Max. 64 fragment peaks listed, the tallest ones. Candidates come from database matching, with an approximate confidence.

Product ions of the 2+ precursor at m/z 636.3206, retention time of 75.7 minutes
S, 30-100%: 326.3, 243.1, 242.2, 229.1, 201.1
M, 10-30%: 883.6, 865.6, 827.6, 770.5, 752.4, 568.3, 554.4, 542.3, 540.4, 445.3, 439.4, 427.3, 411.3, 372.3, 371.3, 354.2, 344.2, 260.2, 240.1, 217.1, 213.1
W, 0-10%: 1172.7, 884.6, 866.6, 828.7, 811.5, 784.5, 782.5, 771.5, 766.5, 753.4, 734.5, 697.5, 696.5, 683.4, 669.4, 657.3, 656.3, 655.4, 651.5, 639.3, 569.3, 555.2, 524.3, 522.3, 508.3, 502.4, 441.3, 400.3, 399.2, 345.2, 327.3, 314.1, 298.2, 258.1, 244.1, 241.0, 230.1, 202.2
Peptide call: DLDTPDLLEQL 0.99
Mods: none | Formula: C55H90N12O22 | Calculated monoisotopic mass: 1270.6293 Da | Error: -2.1 ppm | Intensity explained: 51% | Backbone bonds with an ion: 8 of 10 | Order taken from the database: D1-L2, Q10-L11
Marked peaks: 201.1 a2; 229.1 b2; 242.2 y2-H2O; 260.2 y2; 326.3 b3-H2O; 344.2 b3; 371.3 y3-H2O; 372.3 y3-NH3; 427.3 b4-H2O; 445.3 b4; 502.4 y4; 524.3 b5-H2O; 542.3 b5; 639.3 b6-H2O; 657.3 b6; 752.4 b7-H2O; 770.5 b7; 771.5 b7 isotope; 827.6 y7; 828.7 y7 isotope; 883.6 b8

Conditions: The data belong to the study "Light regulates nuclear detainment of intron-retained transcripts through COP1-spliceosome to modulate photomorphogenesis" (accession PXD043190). Derived from Arabidopsis thaliana. Sample details: genotype: DCS4 overexpression (Flag tag); treatment: immunoprecipitation bait DCS4 (Flag tag). Proteins were subjected to digestion with trypsin. Instrument used: Orbitrap Fusion. Fragmentation used: HCD. Fragment tolerance: 0.5 m/z.